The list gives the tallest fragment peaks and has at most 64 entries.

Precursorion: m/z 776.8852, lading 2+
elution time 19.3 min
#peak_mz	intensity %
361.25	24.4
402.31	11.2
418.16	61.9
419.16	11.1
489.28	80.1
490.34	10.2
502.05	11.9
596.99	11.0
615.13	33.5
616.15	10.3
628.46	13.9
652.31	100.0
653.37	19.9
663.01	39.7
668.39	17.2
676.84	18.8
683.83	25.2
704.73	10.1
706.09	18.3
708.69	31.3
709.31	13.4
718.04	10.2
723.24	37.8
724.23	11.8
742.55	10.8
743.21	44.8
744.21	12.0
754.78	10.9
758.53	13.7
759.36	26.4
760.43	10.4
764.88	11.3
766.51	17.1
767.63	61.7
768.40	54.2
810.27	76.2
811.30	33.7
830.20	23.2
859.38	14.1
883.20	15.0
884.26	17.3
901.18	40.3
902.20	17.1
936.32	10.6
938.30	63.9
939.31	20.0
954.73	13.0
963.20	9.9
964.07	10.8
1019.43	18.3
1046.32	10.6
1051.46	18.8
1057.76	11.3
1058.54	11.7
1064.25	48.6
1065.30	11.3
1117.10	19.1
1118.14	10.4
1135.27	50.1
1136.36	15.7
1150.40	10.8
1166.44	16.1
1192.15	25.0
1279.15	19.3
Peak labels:
m/z 361.25: y3
m/z 418.16: y4
m/z 489.28: y5
m/z 652.31: y6
m/z 723.24: y7
m/z 810.27: y8
m/z 938.30: y9
m/z 1051.46: y10
m/z 1166.44: y11
m/z 683.83: y13 2+
m/z 502.05: b5
m/z 615.13: b6
m/z 743.21: b7
m/z 830.20: b8
m/z 901.18: b9
m/z 1064.25: b10
m/z 1135.27: b11
m/z 596.99: b6-H2O
m/z 883.20: b9-H2O
m/z 884.26: b9-NH3
m/z 1046.32: b10-H2O
m/z 767.63: p-H2O 2+
m/z 419.16: y4 13C
m/z 490.34: y5 13C
m/z 616.15: b6 13C
m/z 653.37: y6 13C
m/z 724.23: y7 13C
m/z 744.21: b7 13C
m/z 811.30: y8 13C
m/z 902.20: b9 13C
m/z 939.31: y9 13C
m/z 1065.30: b10 13C
m/z 1136.36: b11 13C
Call: ADLSDLQSAYAGSVR [99%]
Mods: none
Share of listed intensity explained: 67%
Backbone bonds with an ion: 10 of 14
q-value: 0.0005
Order not fixed by the main ion series: A1-D2, L3-S4, S13-R15

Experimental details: The peptides come from proteins digested with trypsin. The instrument used was LTQ Orbitrap. MS2 resolution: low (0.5 m/z tolerance).